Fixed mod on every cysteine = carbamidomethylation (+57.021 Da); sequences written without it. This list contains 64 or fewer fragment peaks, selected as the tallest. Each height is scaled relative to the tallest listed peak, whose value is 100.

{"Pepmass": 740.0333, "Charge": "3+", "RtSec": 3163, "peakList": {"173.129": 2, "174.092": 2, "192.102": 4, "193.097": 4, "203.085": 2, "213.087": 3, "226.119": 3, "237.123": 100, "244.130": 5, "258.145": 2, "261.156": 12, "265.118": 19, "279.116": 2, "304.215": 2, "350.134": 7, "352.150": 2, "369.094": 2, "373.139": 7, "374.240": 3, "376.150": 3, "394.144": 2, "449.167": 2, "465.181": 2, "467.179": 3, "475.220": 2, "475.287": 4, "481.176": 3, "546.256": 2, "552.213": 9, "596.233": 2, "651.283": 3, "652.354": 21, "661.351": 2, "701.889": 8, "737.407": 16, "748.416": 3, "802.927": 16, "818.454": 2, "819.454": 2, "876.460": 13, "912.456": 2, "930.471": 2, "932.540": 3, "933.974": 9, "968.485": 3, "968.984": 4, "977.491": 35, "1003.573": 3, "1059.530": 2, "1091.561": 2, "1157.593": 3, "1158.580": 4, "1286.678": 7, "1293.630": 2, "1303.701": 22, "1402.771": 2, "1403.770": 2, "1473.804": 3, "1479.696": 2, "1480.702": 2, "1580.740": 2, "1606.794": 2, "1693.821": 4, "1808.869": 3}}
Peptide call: TYSDFMAVPIRFEGETLNK
Conf.: 99%
PTMs: none; Molecular formula: C100H152N24O31S; Error: +0.2 ppm; Measured neutral mass: 2217.078 Da
Peak assignments: 203.085 is int MA | 237.123 is a2 | 244.130 is y2-17 | 261.156 is y2 | 265.118 is b2 | 279.116 is int FM | 350.134 is int SDF | 352.150 is b3 | 374.240 is y3 | 394.144 is int DFM | 449.167 is b4-18 | 465.181 is int DFMA | 467.179 is b4 | 475.287 is y4 | 481.176 is int SDFM | 596.233 is b5-18 | 652.354 is y11^2+ | 661.351 is y6 | 701.889 is y12^2+ | 737.407 is y13^2+ | 802.927 is y14^2+ | 876.460 is y15^2+ | 933.974 is y16^2+ | 968.485 is y17-18^2+ | 968.984 is y17-17^2+ | 977.491 is y17^2+ | 1286.678 is y11-17 | 1303.701 is y11 | 1402.771 is y12 | 1403.770 is y12 iso1 | 1473.804 is y13

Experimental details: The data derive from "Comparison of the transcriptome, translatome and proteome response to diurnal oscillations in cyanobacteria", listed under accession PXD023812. The sample was prepared from Synechocystis sp. PCC 6803 substr. GT-I. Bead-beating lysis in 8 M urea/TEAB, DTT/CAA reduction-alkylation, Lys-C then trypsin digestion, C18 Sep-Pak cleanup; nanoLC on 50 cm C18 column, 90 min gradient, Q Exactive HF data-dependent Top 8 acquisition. Sample details: strain: PCC 6803 substrain GT-I; material: cells; medium: BG-11; setting: turbidostat photobioreactor, artificial day-night light regime, 7% CO2. Digestion enzyme: trypsin. Mass spectrometer: Q Exactive HF. Fragmentation method: HCD.